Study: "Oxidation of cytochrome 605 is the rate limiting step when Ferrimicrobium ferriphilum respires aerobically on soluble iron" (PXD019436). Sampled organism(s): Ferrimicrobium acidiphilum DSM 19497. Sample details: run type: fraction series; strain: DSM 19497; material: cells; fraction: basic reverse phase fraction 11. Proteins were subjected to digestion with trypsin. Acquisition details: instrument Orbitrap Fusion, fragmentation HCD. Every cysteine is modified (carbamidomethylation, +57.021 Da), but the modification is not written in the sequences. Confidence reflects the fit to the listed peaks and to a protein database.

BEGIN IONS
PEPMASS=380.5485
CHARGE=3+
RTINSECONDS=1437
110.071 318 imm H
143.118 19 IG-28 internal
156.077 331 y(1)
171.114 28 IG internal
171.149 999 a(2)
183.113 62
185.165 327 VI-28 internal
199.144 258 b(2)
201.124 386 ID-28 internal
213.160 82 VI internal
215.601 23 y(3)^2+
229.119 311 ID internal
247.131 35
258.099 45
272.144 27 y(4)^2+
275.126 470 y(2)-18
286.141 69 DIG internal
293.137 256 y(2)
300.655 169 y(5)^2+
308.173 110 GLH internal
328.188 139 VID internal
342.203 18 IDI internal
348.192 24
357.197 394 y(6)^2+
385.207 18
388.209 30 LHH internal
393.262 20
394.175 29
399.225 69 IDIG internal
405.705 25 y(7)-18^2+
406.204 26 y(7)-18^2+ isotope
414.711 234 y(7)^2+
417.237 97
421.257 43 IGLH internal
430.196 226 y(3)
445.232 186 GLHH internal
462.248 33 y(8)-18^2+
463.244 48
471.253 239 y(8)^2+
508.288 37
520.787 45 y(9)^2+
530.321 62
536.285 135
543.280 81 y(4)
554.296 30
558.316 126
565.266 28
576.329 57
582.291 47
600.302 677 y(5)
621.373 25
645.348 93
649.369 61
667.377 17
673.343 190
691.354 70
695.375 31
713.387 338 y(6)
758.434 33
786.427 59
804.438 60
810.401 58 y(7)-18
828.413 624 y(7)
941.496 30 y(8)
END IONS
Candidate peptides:
- VVIDIGLHHH: 0.99
Error: -0.9 ppm
Intensity explained: 83%
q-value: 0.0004
Organism: Ferrimicrobium acidiphilum
Precursor neutral mass: 1138.624 Da
Termini: one end was not made by the enzyme
Order taken from the database: none